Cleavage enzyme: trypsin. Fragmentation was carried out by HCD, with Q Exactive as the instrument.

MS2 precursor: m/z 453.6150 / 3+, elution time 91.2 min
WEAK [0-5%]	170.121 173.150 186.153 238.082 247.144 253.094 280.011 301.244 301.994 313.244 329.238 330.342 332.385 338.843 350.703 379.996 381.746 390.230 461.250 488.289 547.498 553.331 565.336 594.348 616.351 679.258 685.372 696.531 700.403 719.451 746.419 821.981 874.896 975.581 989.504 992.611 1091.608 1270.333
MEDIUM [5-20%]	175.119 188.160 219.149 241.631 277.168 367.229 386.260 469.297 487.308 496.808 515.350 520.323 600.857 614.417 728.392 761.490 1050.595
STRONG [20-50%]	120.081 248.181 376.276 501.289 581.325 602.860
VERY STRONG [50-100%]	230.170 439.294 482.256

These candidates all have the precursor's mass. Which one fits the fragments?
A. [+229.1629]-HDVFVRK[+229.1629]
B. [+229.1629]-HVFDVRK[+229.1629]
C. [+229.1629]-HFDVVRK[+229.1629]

A: [+229.1629]-HDVFVRK[+229.1629]. A count of matched b and y ions gives 9 for A, 5 for B and 5 for C.

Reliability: 0.95
Assigned peaks:
ion	m/z
F immonium	120.081
int(VF-CO)	219.149
whole tag	230.170
b_2++	241.631
int(VF)	247.144
b_1	367.229
y_1	376.276
y_5++	439.294
b_2	482.256
y_6++	496.808
y_2-NH3	515.350
a_3	553.331
b_3	581.325
y_3-NH3	614.417
a_4	700.403
b_4	728.392
y_4-NH3	761.490
y_6-NH3	975.581
y_6	992.611